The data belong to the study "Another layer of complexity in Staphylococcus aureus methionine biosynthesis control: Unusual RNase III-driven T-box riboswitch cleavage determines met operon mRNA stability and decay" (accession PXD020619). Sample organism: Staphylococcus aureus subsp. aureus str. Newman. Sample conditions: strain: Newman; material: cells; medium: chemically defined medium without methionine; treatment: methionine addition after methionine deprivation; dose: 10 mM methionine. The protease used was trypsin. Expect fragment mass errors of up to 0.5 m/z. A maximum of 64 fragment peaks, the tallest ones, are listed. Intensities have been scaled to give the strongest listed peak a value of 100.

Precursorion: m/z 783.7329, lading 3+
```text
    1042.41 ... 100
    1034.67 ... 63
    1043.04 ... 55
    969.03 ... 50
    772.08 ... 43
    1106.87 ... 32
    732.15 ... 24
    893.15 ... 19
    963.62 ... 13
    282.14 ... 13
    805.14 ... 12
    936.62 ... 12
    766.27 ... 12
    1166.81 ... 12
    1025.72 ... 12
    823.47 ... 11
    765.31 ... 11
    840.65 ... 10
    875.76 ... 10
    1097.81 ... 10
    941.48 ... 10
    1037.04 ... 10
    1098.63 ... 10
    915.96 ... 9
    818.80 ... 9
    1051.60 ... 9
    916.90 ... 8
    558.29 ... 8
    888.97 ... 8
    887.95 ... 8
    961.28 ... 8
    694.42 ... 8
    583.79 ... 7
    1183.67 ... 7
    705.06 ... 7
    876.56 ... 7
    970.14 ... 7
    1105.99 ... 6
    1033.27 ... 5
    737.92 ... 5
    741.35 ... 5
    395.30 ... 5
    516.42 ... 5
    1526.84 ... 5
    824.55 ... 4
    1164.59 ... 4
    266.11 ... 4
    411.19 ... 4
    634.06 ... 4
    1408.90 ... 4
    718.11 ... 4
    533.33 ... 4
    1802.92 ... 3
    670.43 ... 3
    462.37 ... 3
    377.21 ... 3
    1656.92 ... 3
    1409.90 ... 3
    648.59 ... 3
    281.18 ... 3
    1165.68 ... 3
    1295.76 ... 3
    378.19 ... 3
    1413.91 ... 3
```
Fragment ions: y2 +PR[+10.0083] 282.14, y3 +E 411.19, y4 +F 558.29, y5 +K[+8.0142] 694.42, y6 +E 823.47, y7 +I 936.62, y8++ +E 533.33, y9 +T 1166.81, y10 +E 1295.76, y10++ 648.59, y11 +L 1408.90, y11++ 705.06, y13++ +SL 805.14, y14++ +A 840.65, y15++ +A 875.76, y17++ +GE 969.03, y18++ +F 1042.41, y19++ +Q 1106.87, b2 +HQ 266.11, b6 670.43, b7 +A 741.35, b9 +SL 941.48, b11 +LE 1183.67, b13 +TE 1413.91, b14 +I 1526.84, b18++ 1034.67, y19-H2O++ 1097.81, b3-H2O 395.30, b12-H2O++ 634.06, b17-H2O++ 961.28, b18-H2O++ 1025.72, b16-NH3++ or b16-H2O++ 887.95, y6 M+1 824.55, y11 M+1 1409.90
Ranking:
1. HQFGEAASLLETEIEK[+8.0142]FEPR[+10.0083] - very high, 99%
Modified residues: a heavy SILAC label on K16 and a heavy SILAC label on R20
Error: +0.1 ppm
Share of listed intensity explained: 59%
Bond coverage: 16 of 19
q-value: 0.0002
Observed mass: 2348.177 Da